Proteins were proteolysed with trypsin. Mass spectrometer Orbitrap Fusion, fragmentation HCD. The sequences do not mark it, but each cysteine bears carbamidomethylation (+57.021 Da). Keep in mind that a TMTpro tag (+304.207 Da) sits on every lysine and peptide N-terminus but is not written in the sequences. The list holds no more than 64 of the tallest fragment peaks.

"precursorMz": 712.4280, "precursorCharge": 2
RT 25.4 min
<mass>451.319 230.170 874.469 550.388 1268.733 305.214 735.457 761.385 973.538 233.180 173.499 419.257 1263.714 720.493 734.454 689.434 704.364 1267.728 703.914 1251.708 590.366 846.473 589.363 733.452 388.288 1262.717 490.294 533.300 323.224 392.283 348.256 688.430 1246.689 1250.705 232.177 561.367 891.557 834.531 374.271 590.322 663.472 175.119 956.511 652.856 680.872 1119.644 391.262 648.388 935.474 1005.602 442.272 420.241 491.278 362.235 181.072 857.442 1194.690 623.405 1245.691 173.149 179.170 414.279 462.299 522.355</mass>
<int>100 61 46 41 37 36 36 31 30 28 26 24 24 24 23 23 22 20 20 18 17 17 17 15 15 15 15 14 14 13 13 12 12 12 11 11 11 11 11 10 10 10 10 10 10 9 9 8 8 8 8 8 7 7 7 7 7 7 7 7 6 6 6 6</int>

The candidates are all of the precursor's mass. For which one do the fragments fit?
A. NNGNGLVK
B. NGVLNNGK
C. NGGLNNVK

A, which is NNGNGLVK. Compare the matched b and y ions: 14 for A, 5 for B and 8 for C.

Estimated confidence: firm, 99%
Labelled peaks:
305.214,cleaved tag
391.262,a1
419.257,b1
451.319,y1
533.300,b2
550.388,y2
590.322,b3
663.472,y3
703.914,prec-NH3++
704.364,b4
720.493,y4
761.385,b5
834.531,y5
846.473,a6
857.442,b6-NH3
874.469,b6
891.557,y6
956.511,b7-NH3
973.538,b7
1005.602,y7